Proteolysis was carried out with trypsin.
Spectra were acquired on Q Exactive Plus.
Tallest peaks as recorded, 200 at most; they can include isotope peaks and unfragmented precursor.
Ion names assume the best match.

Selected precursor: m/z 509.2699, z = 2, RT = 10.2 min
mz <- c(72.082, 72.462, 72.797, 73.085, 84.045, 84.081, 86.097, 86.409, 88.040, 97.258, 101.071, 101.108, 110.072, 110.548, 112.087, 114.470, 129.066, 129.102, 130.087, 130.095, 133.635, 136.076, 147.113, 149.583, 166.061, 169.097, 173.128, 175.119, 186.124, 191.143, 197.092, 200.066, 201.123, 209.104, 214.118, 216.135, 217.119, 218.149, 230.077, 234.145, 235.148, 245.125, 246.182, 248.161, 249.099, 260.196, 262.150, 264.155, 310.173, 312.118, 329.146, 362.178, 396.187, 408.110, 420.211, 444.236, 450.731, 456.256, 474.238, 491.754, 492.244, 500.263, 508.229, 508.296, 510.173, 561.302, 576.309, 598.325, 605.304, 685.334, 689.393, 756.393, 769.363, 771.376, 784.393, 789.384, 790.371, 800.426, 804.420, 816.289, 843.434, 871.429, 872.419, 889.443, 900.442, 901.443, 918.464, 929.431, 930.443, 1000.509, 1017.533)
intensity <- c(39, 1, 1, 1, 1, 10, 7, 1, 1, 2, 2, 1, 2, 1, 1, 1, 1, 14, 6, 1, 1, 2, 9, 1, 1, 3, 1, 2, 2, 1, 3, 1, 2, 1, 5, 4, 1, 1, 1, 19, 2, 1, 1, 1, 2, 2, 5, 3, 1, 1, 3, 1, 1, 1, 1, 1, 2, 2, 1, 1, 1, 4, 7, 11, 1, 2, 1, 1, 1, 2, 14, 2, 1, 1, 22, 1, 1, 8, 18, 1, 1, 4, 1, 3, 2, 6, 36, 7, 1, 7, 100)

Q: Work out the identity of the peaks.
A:
147.113: y1
234.145: y2
420.211: y4
576.309: y5
689.393: y6
804.420: y7
918.464: y8
214.118: b2
329.146: b3
598.325: b5
784.393: b7
871.429: b8
129.102: y1-H2O
130.087: y1-NH3
216.135: y2-H2O
217.119: y2-NH3
901.443: y8-NH3
450.731: y8-H2O++
197.092: b2-NH3
312.118: b3-NH3
186.124: a2
843.434: a8
500.263: precursor-H2O++
1017.533: precursor
230.077: internal-ND
456.256: internal-LRGE
72.082: Imm-V
84.045: Imm-E-H2O
84.081: Imm-K-NH3
86.097: Imm-L/I
88.040: Imm-D
101.108: Imm-K
112.087: Imm-R-NH3
73.085: Imm-V isotope
235.148: y2 isotope

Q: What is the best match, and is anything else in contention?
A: VNDLRGESK
P(correct): 0.99